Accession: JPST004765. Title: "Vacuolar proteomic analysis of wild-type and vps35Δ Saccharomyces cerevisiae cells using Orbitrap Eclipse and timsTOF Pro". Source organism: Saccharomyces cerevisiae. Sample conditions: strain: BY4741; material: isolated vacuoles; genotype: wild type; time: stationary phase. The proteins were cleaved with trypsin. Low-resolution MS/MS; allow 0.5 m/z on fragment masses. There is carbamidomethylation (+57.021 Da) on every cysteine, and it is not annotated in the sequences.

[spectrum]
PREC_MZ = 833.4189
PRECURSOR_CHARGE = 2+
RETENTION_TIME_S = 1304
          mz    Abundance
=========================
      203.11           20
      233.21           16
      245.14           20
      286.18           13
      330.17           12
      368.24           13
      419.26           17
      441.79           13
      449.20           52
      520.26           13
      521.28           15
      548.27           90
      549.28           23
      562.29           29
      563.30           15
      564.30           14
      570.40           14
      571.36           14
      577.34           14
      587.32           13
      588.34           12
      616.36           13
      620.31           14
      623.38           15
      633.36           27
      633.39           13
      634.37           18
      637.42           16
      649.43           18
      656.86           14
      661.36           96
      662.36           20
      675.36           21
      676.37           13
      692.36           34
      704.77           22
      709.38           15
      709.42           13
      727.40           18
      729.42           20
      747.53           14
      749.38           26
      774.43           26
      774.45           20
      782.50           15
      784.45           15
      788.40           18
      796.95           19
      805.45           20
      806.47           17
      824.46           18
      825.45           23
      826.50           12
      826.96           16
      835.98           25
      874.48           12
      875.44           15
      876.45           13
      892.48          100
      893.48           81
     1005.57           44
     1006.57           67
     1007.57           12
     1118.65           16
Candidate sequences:
1. AVDDFLISLDGTANKS, probability 50%
2. AVDDFLLSLDGTANKS, probability 50%
Fragment assignments under the best match:
* 286.18 = b3
* 330.17 = y3-H2O
* 419.26 = y4
* 520.26 = y5
* 548.27 = b5
* 549.28 = b5 13C
* 577.34 = y6
* 633.36 = a6 or y12++
* 661.36 = b6
* 662.36 = b6 13C
* 675.36 = y7-NH3
* 692.36 = y7
* 774.43 = b7
* 788.40 = y8-NH3
* 805.45 = y8
* 824.46 = prec-H2O++
* 874.48 = y9-H2O
* 875.44 = y9-NH3
* 892.48 = y9
* 1005.57 = y10
* 1118.65 = y11